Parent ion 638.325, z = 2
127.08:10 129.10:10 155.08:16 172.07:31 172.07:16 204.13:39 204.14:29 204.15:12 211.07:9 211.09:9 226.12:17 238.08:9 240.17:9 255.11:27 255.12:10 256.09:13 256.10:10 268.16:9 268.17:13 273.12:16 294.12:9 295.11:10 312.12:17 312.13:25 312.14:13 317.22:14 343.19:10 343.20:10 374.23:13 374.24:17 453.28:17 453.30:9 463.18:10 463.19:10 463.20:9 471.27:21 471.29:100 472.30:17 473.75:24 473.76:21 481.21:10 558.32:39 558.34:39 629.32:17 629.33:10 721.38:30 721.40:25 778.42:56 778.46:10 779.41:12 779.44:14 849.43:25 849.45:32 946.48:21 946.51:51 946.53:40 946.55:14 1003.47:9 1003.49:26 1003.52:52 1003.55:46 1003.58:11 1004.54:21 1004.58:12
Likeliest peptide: NGTGPAGYSPGIGK - 99%
Monoisotopic mass: 1274.6255 Da
Explained intensity: 47%
Backbone bonds with an ion: 11 of 13
Order taken from the database: N1-G2, G13-K14
Peak identities:
m/z 172.07: b2
m/z 204.13: y2
m/z 226.12: int(GPA)
m/z 255.11: b3-H2O
m/z 256.09: b3-NH3
m/z 268.17: int(PGI)
m/z 273.12: b3
m/z 312.13: b4-H2O
m/z 317.22: y3
m/z 374.24: y4
m/z 471.29: y5
m/z 473.75: y10 2+
m/z 481.21: b6-NH3
m/z 558.32: y6
m/z 629.32: parent-H2O 2+
m/z 721.38: y7
m/z 778.42: y8
m/z 849.45: y9
m/z 946.51: y10
m/z 1003.52: y11

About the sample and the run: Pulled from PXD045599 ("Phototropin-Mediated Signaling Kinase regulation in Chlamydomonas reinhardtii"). The sample was obtained from Chlamydomonas reinhardtii. The protein sample was treated with trypsin for digestion. The peptides were measured on TripleTOF 5600.